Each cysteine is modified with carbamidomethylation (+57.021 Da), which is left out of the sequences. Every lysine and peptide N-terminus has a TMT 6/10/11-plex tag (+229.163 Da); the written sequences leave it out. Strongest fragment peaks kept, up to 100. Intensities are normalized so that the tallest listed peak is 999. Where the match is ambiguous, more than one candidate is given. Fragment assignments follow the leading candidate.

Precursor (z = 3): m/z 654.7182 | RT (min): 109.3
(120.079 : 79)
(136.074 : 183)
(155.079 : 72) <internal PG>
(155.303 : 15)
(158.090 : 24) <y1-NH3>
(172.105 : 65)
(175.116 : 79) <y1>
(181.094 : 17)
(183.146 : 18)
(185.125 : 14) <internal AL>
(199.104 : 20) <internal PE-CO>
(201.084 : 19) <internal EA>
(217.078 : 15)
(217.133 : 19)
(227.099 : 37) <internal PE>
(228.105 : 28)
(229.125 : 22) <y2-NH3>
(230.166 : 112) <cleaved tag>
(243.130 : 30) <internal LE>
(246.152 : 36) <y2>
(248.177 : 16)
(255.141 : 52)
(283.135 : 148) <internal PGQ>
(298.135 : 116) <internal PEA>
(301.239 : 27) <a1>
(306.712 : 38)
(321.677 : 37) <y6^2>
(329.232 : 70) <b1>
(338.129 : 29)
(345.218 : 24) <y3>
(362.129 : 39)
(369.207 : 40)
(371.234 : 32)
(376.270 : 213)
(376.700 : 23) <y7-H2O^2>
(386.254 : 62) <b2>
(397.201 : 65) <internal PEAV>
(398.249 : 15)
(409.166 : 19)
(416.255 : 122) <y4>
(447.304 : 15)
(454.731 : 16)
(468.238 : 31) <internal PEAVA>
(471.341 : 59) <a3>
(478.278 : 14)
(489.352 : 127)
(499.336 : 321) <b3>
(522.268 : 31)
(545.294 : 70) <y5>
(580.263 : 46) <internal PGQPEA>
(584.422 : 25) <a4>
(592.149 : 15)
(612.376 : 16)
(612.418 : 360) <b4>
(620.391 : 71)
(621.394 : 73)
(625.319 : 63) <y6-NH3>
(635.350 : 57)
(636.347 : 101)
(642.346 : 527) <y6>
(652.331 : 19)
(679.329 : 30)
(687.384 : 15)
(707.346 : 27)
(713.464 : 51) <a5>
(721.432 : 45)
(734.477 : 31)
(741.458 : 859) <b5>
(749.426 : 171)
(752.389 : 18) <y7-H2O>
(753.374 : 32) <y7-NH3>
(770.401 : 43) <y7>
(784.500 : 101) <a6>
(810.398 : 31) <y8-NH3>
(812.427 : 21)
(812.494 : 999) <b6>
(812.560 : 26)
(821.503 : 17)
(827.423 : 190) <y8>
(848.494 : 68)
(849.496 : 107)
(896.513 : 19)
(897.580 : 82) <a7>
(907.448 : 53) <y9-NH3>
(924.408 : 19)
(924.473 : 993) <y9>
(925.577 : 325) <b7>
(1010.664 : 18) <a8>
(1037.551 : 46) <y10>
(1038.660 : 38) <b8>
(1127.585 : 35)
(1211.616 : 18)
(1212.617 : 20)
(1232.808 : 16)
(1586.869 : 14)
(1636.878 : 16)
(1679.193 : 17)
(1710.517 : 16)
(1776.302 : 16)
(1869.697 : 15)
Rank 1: VGLLEALLPGQPEAVAR (secure, 99%)
Mods: only the fixed ones
Elemental formula: C86[13C]4H153N22[15N]O25
Calculated mass: 1961.1513 Da
Precursor error: -9.4 ppm
Share of listed intensity explained: 74%
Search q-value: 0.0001

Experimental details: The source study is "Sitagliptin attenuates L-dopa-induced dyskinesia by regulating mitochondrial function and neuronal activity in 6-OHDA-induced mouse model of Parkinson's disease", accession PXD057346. Sampled organism(s): Mus musculus. The sample: run type: fraction series; material: striatum; mixed conditions: vehicle + L-dopa and sitagliptin + L-dopa; fraction: fraction 01. Proteins were digested with trypsin. Measured on Orbitrap Exploris 240 (HCD).